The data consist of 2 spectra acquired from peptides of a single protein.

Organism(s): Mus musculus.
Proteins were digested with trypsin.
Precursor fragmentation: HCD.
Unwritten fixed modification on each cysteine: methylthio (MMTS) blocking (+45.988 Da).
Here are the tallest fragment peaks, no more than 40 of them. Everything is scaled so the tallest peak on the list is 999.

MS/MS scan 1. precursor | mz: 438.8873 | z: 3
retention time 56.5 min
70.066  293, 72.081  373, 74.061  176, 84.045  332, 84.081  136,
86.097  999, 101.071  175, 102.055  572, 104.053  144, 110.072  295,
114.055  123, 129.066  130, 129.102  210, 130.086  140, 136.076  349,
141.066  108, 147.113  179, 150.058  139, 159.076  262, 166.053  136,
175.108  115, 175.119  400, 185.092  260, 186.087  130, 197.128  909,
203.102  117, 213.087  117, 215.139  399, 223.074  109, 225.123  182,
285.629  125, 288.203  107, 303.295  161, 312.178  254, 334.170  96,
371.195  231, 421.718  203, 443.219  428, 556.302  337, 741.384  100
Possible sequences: {"ELETTGQIMHR": 0.99}
Fragment ions: imm T at 74.061 | imm E-H2O at 84.045 | imm L/I at 86.097 | imm Q at 101.071 | a1 at 102.055 | imm M at 104.053 | imm H at 110.072 | internal-TG-H2O at 141.066 | internal-TG at 159.076 | internal-TT-CO at 175.108 | y1 at 175.119 | internal-TT-H2O at 185.092 | internal-GQ at 186.087 | internal-TT at 203.102 | a2 at 215.139 | b2-H2O at 225.123 | y2 at 312.178 | y5-NH3++ at 334.170 | y6++ at 371.195 | y7++ at 421.718 | y3 at 443.219 | y4 at 556.302 | y6 at 741.384

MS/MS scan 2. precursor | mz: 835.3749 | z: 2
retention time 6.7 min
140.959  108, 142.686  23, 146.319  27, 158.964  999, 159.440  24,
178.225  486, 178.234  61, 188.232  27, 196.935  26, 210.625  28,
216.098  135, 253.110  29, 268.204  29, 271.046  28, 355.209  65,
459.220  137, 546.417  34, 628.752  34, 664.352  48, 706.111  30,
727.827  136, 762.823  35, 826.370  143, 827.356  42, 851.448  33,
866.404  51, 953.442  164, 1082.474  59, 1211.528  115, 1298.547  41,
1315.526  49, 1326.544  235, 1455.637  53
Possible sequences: {"SQKDEESSDATHHAK": 0.99}
Fragment ions: b2 at 216.098 | y3 at 355.209 | b4 at 459.220 | y6 at 664.352 | y13++ at 727.827 | precursor-H2O++ at 826.370 | y8 at 866.404 | y9 at 953.442 | y11 at 1211.528 | b12 at 1315.526 | y12 at 1326.544

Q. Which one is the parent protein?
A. Nipped-B-like protein (Nipbl, Q6KCD5).